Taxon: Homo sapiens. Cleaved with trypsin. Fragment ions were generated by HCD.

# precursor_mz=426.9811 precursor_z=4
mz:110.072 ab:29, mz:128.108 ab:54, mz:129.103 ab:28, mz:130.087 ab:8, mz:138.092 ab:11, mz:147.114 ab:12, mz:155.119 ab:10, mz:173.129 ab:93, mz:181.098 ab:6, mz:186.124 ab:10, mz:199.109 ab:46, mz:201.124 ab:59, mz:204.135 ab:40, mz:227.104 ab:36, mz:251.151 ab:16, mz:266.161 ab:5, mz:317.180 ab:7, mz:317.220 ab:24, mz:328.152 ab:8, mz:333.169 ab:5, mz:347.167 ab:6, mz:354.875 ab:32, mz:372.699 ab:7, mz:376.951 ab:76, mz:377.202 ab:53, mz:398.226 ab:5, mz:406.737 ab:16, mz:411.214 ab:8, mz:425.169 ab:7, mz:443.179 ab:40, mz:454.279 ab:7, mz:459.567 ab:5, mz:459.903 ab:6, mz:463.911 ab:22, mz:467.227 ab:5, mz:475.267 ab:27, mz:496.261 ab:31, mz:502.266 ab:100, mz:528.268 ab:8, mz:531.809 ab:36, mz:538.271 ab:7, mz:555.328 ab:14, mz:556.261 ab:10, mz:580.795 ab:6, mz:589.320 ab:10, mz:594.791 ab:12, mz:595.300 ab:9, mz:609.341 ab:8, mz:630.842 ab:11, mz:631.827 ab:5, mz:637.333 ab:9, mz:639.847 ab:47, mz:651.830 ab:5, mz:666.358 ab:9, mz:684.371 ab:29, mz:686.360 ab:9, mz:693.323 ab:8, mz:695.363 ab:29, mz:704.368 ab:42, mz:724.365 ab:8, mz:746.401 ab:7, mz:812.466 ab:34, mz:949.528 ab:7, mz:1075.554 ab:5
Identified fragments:
147.114 → y1
204.135 → y2
317.220 → y3
454.279 → y4
555.328 → y5
684.371 → y6
812.466 → y7
406.737 → y7^2
949.528 → y8
475.267 → y8^2
317.180 → y8^3
531.809 → y9^2
354.875 → y9^3
589.320 → y10^2
639.847 → y11^2
704.368 → y12^2
502.266 → y13^3
376.951 → y13^4
201.124 → b2
528.268 → b5
129.103 → y1-18
130.087 → y1-17
186.124 → y2-18
666.358 → y6-18
398.226 → y7-17^2
630.842 → y11-18^2
695.363 → y12-18^2
173.129 → a2
181.098 → int. TP-18
199.109 → int. TP
227.104 → int. PE
251.151 → int. LH
266.161 → int. HK
328.152 → int. TPE
443.179 → int. PETD
467.227 → int. TDLH
556.261 → int. PETDL
693.323 → int. PETDLH
110.072 → H immonium
377.202 → y13^4 13C
Peptide: VTPETDLHKETHLGK [99%]
PTMs: none
Monoisotopic mass: 1703.8842 Da
Error: +6.5 ppm
Matched intensity: 81%
Organism: Homo sapiens
Precursor neutral mass: 1703.895 Da